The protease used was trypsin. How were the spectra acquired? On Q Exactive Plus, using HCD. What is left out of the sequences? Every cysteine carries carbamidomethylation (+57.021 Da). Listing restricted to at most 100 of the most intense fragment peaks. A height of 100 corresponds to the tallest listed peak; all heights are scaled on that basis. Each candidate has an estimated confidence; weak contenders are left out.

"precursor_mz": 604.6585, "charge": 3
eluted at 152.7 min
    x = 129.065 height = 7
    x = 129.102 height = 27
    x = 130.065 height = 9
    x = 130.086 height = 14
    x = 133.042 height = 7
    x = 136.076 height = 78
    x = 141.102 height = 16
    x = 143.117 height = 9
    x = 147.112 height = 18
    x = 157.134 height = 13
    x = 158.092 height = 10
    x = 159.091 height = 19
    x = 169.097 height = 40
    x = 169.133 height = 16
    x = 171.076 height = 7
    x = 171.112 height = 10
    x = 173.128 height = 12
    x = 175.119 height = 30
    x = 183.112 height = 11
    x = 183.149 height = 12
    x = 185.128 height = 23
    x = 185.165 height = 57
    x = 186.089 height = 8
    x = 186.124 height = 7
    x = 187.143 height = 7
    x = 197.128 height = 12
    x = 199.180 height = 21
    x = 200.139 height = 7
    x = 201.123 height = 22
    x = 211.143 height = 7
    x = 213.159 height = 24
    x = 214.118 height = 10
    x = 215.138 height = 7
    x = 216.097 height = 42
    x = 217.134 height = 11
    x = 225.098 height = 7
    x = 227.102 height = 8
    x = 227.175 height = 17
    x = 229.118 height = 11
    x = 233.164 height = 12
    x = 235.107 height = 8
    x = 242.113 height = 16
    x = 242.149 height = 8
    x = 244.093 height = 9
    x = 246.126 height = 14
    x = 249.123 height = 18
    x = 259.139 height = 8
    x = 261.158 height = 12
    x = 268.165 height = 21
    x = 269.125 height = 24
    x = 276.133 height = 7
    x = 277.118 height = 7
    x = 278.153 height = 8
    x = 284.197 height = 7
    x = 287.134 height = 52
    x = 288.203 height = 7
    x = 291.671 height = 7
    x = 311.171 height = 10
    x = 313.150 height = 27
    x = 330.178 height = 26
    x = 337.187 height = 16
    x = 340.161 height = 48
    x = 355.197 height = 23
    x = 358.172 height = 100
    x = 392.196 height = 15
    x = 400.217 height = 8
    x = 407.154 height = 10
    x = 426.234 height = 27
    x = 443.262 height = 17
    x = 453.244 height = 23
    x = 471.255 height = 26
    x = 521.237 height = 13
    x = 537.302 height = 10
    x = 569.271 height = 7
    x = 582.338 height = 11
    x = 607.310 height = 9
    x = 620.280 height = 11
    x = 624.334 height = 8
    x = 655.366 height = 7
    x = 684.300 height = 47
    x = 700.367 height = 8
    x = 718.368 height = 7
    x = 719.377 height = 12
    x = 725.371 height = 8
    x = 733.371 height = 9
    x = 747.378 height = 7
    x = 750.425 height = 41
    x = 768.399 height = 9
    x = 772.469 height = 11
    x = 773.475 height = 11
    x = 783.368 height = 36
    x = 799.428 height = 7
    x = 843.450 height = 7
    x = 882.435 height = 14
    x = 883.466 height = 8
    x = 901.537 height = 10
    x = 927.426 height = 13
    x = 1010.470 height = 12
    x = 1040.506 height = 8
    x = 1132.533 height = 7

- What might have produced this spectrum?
  VIPAVSISYVVYENMK
Estimated confidence: high

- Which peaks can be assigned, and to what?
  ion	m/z
y1	147.112
y2	278.153
y3	392.196
y4	521.237
y5	684.300
y6	783.368
y7	882.435
y9	1132.533
b2	213.159
y1-H2O	129.102
y1-NH3	130.086
a2	185.165
Y immonium	136.076

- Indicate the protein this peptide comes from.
  Mitochondrial adenyl nucleotide antiporter SLC25A23 (Slc25a23, Q6GQS1), residues 444 to 459.

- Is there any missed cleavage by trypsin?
  It has none.

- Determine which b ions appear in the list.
  b2.

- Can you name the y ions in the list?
  y1, y2, y3, y4, y5, y6, y7 and y9.